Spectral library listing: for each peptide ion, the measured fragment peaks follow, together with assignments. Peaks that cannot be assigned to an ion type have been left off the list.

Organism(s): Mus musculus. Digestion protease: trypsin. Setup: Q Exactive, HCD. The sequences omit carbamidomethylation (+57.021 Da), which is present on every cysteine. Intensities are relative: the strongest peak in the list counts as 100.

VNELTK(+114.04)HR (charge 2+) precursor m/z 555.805
86.097 12 imm(L/I)
87.056 3 imm(N)
102.055 3 imm(E)
110.072 4 imm(H)
112.087 4 imm(R-NH3)
175.119 35 y1
186.124 8 a2
197.092 20 b2-NH3
214.119 51 b2
216.097 5 int NE-CO
244.093 21 int NE
312.178 36 y2
326.136 9 b3-NH3
343.161 42 b3
357.176 4 int NEL
384.728 12 y5^2
440.247 19 y6-H2O^2
449.250 19 y6^2
497.265 4 y7-H2O^2
497.757 15 y7-NH3^2
506.272 67 y7^2
546.797 5 prec-H2O^2
547.290 16 prec-NH3^2
655.364 100 y4
768.445 53 y5
879.483 4 y6-H2O
897.491 60 y6
1011.527 21 y7
Chance of being right: 0.99

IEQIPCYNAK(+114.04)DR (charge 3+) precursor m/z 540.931
133.043 10 imm(C(cam))
136.076 53 imm(Y)
175.119 27 y1
214.155 45 int QI-CO
215.139 63 a2
230.096 24 int PC-CO
240.098 18 int EQ-H2O
242.149 13 int QI
243.133 42 b2
258.090 31 int PC
258.109 22 int EQ
290.145 14 y2
371.192 43 b3
484.276 11 b4
520.734 5 y7^2
532.283 22 y3
560.746 16 y8-NH3^2
569.259 100 y8^2
603.322 31 y4
700.336 11 y5-NH3
717.362 40 y5
863.400 9 y6-NH3
880.427 39 y6
1040.464 23 y7
1120.484 4 y8-NH3
1137.511 84 y8
Chance of being right: 0.99